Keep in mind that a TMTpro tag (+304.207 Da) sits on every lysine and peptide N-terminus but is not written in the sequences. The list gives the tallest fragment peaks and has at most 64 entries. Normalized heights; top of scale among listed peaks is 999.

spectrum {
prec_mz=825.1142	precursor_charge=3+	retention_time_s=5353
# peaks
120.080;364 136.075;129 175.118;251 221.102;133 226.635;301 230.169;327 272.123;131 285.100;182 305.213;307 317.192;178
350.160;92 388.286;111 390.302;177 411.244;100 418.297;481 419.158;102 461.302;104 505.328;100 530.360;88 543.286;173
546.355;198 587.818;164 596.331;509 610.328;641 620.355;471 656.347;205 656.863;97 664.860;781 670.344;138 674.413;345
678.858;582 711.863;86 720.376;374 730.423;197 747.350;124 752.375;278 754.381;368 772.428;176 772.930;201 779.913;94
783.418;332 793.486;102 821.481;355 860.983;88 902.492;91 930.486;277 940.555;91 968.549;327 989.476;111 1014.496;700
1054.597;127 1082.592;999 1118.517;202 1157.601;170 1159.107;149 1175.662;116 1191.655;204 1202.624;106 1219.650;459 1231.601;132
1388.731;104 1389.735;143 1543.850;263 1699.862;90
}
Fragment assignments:
- y1 +R, 175.12
- y3 +AA, 317.19
- y5 +PE, 543.29
- y7 +PN, 754.38
- y9 +PY, 1014.50
- y11 +PK, 1543.85
- y11^2, 772.43
- b1 +L, 418.30
- b2 +S, 505.33
- b3 +D, 620.36
- b4 +Y, 783.42
- b5 +F, 930.49
- b7^2 +PK, 730.42
- a1, 390.30
- a5, 902.49
- int. EAA, 272.12
- immonium F, 120.08
- immonium Y, 136.08
- whole tag, 305.21
- y11^2 isotope, 772.93
ID: LSDYFPKPYPNPEAAR
Confidence in the match: secure
Formula: C103[13C]14H175N23[15N]4O31 | Precursor mass error: -3.7 ppm | Share of listed intensity explained: 34% | Taxon: Mus musculus

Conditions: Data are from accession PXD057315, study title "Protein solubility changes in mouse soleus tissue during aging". The biological source of the sample is Mus musculus. Conditions of this sample: run type: fraction series; material: soleus muscle; fraction: 30. The enzyme used for digestion was trypsin. Fragmentation was carried out by HCD, with Orbitrap Exploris 480 as the instrument.